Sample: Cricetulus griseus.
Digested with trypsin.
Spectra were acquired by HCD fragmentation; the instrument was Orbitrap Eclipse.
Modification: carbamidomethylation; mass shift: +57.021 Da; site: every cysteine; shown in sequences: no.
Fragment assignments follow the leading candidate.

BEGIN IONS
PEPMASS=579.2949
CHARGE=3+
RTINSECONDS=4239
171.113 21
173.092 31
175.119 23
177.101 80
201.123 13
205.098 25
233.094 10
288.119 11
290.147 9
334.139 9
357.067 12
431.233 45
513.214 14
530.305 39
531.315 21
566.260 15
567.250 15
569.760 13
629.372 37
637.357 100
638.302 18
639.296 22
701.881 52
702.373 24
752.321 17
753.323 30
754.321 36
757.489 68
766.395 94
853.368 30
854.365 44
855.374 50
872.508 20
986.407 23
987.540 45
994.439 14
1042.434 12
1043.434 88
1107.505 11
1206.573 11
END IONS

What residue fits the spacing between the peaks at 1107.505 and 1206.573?
Delta = 99.068; match: valine (V) (residue mass 99.068).

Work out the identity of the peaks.
175.119 = y1; 177.101 = a2; 205.098 = b2; 334.139 = b3; 431.233 = y4; 530.305 = y5; 531.315 = y9^2+; 629.372 = y6; 637.357 = y11^2+; 701.881 = y12^2+; 766.395 = y13^2+; 994.439 = b8; 1107.505 = b9; 1206.573 = b10

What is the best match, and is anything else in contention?
GFEEPDRYIVVGAQR, confident, 99%

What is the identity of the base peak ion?
The ion observed at m/z 637.357 is y11^2+. It represents the last 11 residues (PDRYIVVGAQR), charge 2+.

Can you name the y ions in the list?
y1, y4, y5, y6, y9, y11, y12 and y13.